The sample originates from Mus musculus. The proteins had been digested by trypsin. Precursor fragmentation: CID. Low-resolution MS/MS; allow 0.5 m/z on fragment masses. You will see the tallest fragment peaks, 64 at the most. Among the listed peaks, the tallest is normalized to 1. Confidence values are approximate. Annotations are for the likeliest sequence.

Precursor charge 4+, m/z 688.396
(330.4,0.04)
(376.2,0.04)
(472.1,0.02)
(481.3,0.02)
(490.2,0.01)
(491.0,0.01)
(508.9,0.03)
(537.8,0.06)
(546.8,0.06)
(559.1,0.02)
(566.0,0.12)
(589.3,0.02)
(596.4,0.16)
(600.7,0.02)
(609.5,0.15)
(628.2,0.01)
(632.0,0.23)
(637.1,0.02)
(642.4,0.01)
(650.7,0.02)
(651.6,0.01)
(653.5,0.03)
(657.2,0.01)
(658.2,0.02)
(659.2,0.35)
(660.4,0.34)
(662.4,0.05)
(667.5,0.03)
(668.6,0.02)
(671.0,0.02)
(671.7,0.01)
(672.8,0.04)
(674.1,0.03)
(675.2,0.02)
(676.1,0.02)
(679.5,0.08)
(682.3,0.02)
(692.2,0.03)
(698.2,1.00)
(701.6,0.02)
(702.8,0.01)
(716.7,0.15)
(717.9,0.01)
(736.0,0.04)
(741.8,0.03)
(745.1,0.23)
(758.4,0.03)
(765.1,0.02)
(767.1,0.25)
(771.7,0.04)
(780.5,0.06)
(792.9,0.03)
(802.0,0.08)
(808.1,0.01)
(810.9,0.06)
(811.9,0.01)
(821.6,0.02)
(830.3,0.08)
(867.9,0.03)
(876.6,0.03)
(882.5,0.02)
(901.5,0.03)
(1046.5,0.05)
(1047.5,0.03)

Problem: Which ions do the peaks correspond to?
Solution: 376.2 y1 | 659.2 y4 | 330.4 y4^2 | 508.9 y5^2 | 566.0 y6^2 | 609.5 y7^2 | 745.1 y10^2 | 780.5 y11^2 | 830.3 y12^2 | 546.8 b8^2 | 596.4 b9^2 | 632.0 b10^2 | 810.9 b14^2 | 867.9 b15^2 | 1046.5 b16^2 | 698.2 b16^3 | 716.7 y9^2 or b12^2

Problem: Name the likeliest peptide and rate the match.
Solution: [TMT6plex]-HDDPALTLVAGLTSNK[TMT6plex]PADK[TMT6plex]
Confidence: very high
Other contenders: none found

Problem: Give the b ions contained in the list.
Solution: b8, b9, b10, b14, b15 and b16.

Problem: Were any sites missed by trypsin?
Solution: No site was missed.